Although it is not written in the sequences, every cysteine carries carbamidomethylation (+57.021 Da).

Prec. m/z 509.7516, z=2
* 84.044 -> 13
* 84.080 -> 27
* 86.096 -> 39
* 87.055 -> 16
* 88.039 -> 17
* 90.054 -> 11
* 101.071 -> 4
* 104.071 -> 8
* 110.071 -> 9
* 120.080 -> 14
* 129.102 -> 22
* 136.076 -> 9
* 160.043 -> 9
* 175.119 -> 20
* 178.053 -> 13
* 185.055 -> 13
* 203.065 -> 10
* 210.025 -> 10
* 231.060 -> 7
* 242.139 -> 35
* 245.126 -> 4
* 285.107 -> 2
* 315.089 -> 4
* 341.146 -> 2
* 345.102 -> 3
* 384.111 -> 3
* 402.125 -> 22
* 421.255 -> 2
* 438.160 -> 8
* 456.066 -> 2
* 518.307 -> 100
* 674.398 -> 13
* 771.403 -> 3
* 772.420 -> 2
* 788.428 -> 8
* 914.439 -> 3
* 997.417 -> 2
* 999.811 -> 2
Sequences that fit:
#1 DDNGVPFVR	very strong, 99%
PTMs: none; Chemical formula: C44H67N13O15; Mass error: +0.7 ppm; Bond coverage: 6 of 8; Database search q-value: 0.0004; Source protein: Fructose-bisphosphate aldolase C (Aldoc, P05063); Taxon: Mus musculus; Measured neutral mass: 1017.489 Da
Fragment matches:
m/z 87.055: imm N
m/z 88.039: a1+
m/z 120.080: imm F
m/z 175.119: y1+
m/z 203.065: a2+
m/z 231.060: b2+
m/z 245.126: internal PF
m/z 345.102: b3+
m/z 384.111: b4-H2O+
m/z 402.125: b4+
m/z 421.255: y3+
m/z 518.307: y4+
m/z 674.398: y6+

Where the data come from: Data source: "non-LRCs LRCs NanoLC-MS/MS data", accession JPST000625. The sample material stems from Mus musculus. Sample conditions: material: neural progenitor cells (CD133+CD24–), lateral ganglionic eminence; genotype: Tet-on H2B-GFP transgenic; treatment: doxycycline pulse at E9.5; time: embryonic day 17.5. Proteins were subjected to digestion with trypsin. Data were collected on Q Exactive.